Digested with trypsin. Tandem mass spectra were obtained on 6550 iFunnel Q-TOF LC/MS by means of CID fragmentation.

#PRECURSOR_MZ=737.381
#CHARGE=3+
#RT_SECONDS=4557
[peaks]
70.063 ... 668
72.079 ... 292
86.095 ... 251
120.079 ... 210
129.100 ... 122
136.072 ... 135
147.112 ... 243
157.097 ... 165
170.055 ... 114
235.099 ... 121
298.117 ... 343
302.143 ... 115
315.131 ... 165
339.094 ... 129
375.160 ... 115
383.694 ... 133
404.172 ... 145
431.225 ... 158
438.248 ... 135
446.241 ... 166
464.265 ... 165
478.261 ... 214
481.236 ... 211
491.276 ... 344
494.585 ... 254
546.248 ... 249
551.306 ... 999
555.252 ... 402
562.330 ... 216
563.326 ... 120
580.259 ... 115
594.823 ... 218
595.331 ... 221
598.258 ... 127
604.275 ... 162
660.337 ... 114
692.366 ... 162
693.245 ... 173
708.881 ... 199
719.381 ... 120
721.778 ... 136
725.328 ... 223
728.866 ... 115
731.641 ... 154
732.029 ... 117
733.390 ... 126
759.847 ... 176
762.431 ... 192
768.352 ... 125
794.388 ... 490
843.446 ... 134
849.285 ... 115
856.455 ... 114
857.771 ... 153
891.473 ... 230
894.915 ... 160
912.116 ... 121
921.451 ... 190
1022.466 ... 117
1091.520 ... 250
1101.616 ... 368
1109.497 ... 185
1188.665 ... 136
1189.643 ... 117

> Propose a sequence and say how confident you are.
- IMEHSPVPMSPLESLASSAVK	99%

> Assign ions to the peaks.
551.306 → y11 2+
70.063 → imm. P
794.388 → b7
555.252 → b10 2+
1101.616 → y11
491.276 → y5
72.079 → imm. V
86.095 → imm. L/I
1091.520 → b10-H2O
546.248 → b10-H2O 2+
147.112 → y1
891.473 → y9
594.823 → y12 2+
562.330 → y6
708.881 → y14 2+
762.431 → y8
1109.497 → b10
446.241 → y9 2+
894.915 → b17-H2O 2+
1188.665 → y12
598.258 → b5
768.352 → b14 2+
129.100 → y1-H2O
1022.466 → b9
580.259 → b5-H2O
660.337 → b12 2+

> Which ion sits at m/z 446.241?
m/z 446.241 is y9 2+: the last 9 residues (ESLASSAVK), charge 2+.